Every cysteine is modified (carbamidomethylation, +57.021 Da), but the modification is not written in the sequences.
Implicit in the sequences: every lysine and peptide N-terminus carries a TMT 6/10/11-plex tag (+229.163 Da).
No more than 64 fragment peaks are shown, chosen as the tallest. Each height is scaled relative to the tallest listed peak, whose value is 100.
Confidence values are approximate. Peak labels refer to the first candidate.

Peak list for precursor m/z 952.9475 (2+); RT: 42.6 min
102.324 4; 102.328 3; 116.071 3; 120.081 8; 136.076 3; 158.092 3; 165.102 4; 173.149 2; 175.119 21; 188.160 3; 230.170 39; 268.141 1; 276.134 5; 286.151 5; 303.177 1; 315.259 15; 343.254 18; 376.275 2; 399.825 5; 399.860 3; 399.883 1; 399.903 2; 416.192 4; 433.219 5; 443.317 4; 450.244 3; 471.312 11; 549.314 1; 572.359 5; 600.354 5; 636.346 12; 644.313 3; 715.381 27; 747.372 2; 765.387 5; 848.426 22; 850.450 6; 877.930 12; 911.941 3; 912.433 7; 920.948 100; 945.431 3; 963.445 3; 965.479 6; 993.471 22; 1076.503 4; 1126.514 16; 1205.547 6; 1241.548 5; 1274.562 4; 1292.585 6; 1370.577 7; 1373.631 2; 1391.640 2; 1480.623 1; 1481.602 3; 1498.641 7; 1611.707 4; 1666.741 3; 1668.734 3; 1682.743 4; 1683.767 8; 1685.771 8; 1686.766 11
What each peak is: 175.119 [y1+], 303.177 [y2+], 450.244 [y3+], 549.314 [y4+], 636.346 [y5+], 765.387 [y6+], 343.254 [b1+], 471.312 [b2+], 600.354 [b3+], 715.381 [b4+], 993.471 [b6+], 158.092 [y1-NH3+], 286.151 [y2-NH3+], 433.219 [y3-NH3+], 747.372 [y6-H2O+], 848.426 [y7-CH4SO+], 963.445 [y8-CH4SO+], 1126.514 [y9-CH4SO+], 1241.548 [y10-CH4SO+], 1370.577 [y11-CH4SO+], 1498.641 [y12-CH4SO+], 1076.503 [b7-CH4SO+], 1205.547 [b8-CH4SO+], 1292.585 [b9-CH4SO+], 315.259 [a1+], 443.317 [a2+], 572.359 [a3+], 965.479 [a6+], 920.948 [precursor-CH4SO++], 120.081 [F immonium], 136.076 [Y immonium], 230.170 [intact tag]
Candidate: LQEDYDM(ox)ESVFQR
Chance of being right: 99%
Precursor error: -1.1 ppm
Explained intensity: 76%
Backbone bonds with an ion: 11 of 12
From protein: Serpin family B member 9 (Serpinb9, A0A8I6A0T8)
Taxon: Rattus norvegicus
Residues the ladder does not order: Y5-D6

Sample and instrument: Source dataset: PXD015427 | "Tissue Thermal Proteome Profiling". Origin (species): Rattus norvegicus. Proteolysis was carried out with trypsin. Setup: Q Exactive, HCD.